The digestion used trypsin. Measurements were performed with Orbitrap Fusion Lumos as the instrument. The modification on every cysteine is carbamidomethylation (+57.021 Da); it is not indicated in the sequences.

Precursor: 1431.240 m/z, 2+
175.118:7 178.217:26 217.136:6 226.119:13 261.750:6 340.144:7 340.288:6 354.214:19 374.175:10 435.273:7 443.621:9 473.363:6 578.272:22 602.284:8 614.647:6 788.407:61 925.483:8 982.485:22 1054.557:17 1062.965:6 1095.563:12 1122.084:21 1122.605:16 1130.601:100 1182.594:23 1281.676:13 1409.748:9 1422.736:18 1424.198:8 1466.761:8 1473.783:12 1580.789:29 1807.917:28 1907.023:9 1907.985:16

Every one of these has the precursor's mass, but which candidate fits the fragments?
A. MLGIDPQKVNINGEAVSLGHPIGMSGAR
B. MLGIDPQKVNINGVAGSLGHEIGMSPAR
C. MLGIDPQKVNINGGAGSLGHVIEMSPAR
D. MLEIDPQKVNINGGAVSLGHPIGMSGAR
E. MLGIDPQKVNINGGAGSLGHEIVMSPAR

D, that is, MLEIDPQKVNINGGAVSLGHPIGMSGAR. Looking at matched b and y ions, we get 9 for A, 2 for B, 1 for C, 17 for D and 1 for E.

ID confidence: high, 99%
Annotation:
175.118 y1
217.136 a2
226.119 internal PQ
354.214 internal PQK
374.175 b3
578.272 y6
602.284 b5
788.407 y8
925.483 y9
982.485 y10
1054.557 b9
1095.563 y11
1122.084 y23-NH3++
1130.601 y23++
1182.594 y12
1281.676 b11
1409.748 y15
1422.736 prec-NH3++
1466.761 y16
1580.789 b15
1807.917 y19
1907.023 y20